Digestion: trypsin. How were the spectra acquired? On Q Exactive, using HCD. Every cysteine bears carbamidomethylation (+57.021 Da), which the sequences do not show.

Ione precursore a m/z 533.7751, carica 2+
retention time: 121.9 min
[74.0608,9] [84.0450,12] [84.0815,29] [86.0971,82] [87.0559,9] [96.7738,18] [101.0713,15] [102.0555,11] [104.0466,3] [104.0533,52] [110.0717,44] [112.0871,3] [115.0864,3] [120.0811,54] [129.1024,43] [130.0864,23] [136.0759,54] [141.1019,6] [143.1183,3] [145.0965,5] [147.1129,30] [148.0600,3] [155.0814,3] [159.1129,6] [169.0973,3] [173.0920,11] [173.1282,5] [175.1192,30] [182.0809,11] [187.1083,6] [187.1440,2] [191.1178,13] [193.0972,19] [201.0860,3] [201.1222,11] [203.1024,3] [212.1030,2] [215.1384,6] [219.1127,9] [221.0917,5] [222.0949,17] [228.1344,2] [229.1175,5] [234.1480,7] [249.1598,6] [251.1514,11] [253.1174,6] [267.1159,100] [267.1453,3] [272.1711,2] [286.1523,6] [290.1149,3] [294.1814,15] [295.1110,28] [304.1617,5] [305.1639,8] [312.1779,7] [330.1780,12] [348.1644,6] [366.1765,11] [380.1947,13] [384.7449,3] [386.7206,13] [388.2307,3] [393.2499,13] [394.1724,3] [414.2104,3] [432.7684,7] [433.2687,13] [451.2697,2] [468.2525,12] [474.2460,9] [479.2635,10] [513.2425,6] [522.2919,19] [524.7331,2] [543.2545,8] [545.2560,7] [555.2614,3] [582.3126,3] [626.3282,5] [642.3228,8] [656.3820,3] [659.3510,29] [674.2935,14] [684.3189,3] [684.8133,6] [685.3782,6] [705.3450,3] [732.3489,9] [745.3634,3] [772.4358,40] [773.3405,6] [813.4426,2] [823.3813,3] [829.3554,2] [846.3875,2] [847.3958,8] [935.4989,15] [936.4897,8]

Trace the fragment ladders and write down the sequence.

With a charge of 2+, the precursor at m/z 533.7751 amounts to 1065.536 Da as a neutral molecule.

Starting from water plus a proton (19.018), the y series reads from the C-terminus:
y1 147.1129: +128.0951 = K
y2 294.1814: +147.0685 = F
y3 393.2499: +99.0685 = V
y4 522.2919: +129.0420 = E
y5 659.3510: +137.0591 = H
y6 772.4358: +113.0848 = L/I
y7 935.4989: +163.0631 = Y
MH+ minus the last y ion: 131.04 = M

In the b series, reading runs from the N-terminus and begins at a proton (1.007):
b2 295.1110: +294.1037 = a gap (could be F + M(+15.99), or M + Y, in either order)
b4 545.2560: +250.1450 = a gap (could be H + L/I, in either order)
b5 674.2935: +129.0375 = E
The last b ion falls 374.24 short of MH+ minus water, which corresponds to residues left unassigned

The match is the peptide MYLHEVFK. Its calculated mass is 1065.532 Da. The steps do not tell L from I, so the letters chosen there are not shown by the ladders.

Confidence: near certain, 99%
Marked peaks: {"E-H2O immonium": 84.05, "K-NH3 immonium": 84.08, "L/I immonium": 86.10, "E immonium": 102.06, "M immonium": 104.05, "H immonium": 110.07, "F immonium": 120.08, "y1-H2O": 129.10, "y1-NH3": 130.09, "Y immonium": 136.08, "y1": 147.11, "internal-EV-CO": 201.12, "internal-EV": 229.12, "internal-LH": 251.15, "a2": 267.12, "y2": 294.18, "b2": 295.11, "y5(2+)": 330.18, "internal-HEV-H2O": 348.16, "internal-HEV": 366.18, "internal-LHE": 380.19, "y6(2+)": 386.72, "y3": 393.25, "internal-YLH": 414.21, "y7(2+)": 468.25, "internal-LHEV": 479.26, "internal-HEVF": 513.24, "y4": 522.29, "internal-YLHE": 543.25, "b4": 545.26, "y5-NH3": 642.32, "y5": 659.35, "b5": 674.29, "y6": 772.44, "y7": 935.50}